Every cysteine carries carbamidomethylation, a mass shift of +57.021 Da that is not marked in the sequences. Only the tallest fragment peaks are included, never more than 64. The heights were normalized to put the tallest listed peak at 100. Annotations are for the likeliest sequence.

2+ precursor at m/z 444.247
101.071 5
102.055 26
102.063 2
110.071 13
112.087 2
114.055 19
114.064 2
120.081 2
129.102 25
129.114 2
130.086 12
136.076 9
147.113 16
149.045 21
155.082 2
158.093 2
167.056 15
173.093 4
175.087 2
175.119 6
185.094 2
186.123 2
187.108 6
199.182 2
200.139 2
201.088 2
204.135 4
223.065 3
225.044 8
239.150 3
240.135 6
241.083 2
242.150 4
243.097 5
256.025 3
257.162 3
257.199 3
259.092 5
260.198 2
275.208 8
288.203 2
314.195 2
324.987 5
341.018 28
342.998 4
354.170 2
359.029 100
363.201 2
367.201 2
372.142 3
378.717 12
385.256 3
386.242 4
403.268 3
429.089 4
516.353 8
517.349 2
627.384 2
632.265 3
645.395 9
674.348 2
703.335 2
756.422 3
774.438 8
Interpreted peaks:
ion	m/z
y1	147.113
y2	275.208
y3	403.268
y4	516.353
y5	645.395
y6	774.438
b1	114.055
b2	243.097
b3	372.142
y1-H2O	129.102
y1-NH3	130.086
y2-H2O	257.199
y3-H2O	385.256
y3-NH3	386.242
y5-H2O	627.384
y5-H2O²⁺	314.195
y6-H2O	756.422
y6-H2O²⁺	378.717
immonium Q	101.071
immonium E	102.055
Best candidate: (+42.01)-AEEIQKK, firm, 99%
Calculated mass: 886.4760 Da; Neutral mass: 886.479 Da

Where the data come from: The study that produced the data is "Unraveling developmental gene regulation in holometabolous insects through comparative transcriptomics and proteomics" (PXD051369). Sample: Bombyx mori. Recorded for this sample: material: whole animal; time: egg, freshly laid (white); stage: egg. Protein digestion was performed with trypsin. The fragmentation method was HCD, and the measurements were made on Orbitrap Exploris 480.